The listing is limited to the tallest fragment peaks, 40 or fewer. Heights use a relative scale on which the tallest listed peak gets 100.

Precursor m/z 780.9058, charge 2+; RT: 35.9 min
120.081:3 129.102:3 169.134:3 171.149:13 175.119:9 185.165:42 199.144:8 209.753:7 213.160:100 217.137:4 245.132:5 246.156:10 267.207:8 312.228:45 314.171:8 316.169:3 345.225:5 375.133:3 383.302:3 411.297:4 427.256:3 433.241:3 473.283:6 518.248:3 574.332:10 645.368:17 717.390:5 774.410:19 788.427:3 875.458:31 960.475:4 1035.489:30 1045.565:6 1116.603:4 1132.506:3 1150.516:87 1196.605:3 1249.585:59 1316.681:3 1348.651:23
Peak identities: y1+ (175.119), y2+ (246.156), y3+ (345.225), y4+ (473.283), y5+ (574.332), y6+ (645.368), y7+ (774.410), y8+ (875.458), y9+ (1035.489), y9++ (518.248), y10+ (1150.516), y11+ (1249.585), y12+ (1348.651), b2+ (213.160), b3+ (312.228), b4+ (411.297), y10-H2O+ (1132.506), a2+ (185.165), a4+ (383.302), internal VV-CO (171.149), internal VV (199.144), internal VVD (314.171), internal VDC(+57.02) (375.133), internal LVVD (427.256)
Sequence: VLVVDC(+57.02)TEATQVAR
Confidence: high
Not ruled out: none in contention
Modifications: carbamidomethylation on C6
Elemental formula: C65H113N19O23S
Bonds covered: 12 of 13
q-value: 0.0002
Organism: Cupriavidus necator
Measured neutral mass: 1559.797 Da

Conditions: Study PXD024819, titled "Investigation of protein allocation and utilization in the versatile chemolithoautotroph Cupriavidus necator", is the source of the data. The sample was prepared from Cupriavidus necator H16. Recorded for this sample: strain: H16 (DSM 428); genome: GCA_000009285.2; material: whole cells; setting: chemostat steady state; medium: minimal medium, ammonium limitation (fructose carbon source); dilution rate: 0.25 per hour. The digestion used trypsin. Mass spectrometer Q Exactive HF, fragmentation HCD.